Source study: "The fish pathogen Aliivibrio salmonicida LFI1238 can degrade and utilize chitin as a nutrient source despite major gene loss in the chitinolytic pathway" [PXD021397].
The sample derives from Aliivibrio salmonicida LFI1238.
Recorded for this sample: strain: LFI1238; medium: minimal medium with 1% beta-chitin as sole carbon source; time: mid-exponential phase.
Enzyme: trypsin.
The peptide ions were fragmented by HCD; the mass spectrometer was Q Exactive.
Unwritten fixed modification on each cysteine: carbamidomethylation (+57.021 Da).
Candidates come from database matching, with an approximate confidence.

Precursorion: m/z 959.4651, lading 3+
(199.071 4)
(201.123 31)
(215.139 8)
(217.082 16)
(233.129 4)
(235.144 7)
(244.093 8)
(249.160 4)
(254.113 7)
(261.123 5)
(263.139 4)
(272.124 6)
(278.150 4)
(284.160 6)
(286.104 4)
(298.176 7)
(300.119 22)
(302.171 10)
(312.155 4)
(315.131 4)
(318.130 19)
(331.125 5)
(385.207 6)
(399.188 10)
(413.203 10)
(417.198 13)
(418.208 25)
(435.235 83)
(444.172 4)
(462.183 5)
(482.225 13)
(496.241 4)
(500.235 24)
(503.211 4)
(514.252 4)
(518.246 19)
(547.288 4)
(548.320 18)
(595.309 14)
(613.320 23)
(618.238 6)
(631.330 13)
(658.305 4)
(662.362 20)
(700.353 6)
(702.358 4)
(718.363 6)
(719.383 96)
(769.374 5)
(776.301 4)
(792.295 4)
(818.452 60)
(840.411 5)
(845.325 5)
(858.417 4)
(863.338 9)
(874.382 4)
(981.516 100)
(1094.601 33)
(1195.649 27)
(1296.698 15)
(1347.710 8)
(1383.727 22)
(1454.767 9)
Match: TVTDTISSADTSDQASTTLYVGNLPYR
How sure: 99%
PTMs: none
Molecular formula: C122H194N32O48
Mass error: +0.4 ppm
Share of listed intensity explained: 83%
Bond coverage: 17 of 26
Source protein: RNA binding protein (VSAL_I2883, B6ENT0)
Taxon: Aliivibrio salmonicida
Precursor neutral mass: 2875.373 Da
Residues whose order the peaks leave open: T1-V2, S8-Q14, P25-R27
Peak identities: y3 (435.24), y4 (548.32), y5 (662.36), y6 (719.38), y7 (818.45), y8 (981.52), y9 (1094.60), y10 (1195.65), y11 (1296.70), y12 (1383.73), y13 (1454.77), b2 (201.12), b3 (302.17), b4 (417.20), b5 (518.25), b6 (631.33), b7 (718.36), y3-NH3 (418.21), y6-NH3 (702.36), b3-H2O (284.16), b4-H2O (399.19), b5-H2O (500.24), b6-H2O (613.32), b7-H2O (700.35), b9-H2O (858.42), internal TD-H2O (199.07), internal TI (215.14), internal TD (217.08), internal PY-CO (233.13), internal YV-CO (235.14), internal DQ (244.09), internal PY (261.12), internal YV (263.14), internal TDT-H2O (300.12), internal DQA (315.13), internal TDT (318.13), internal SDQ (331.13)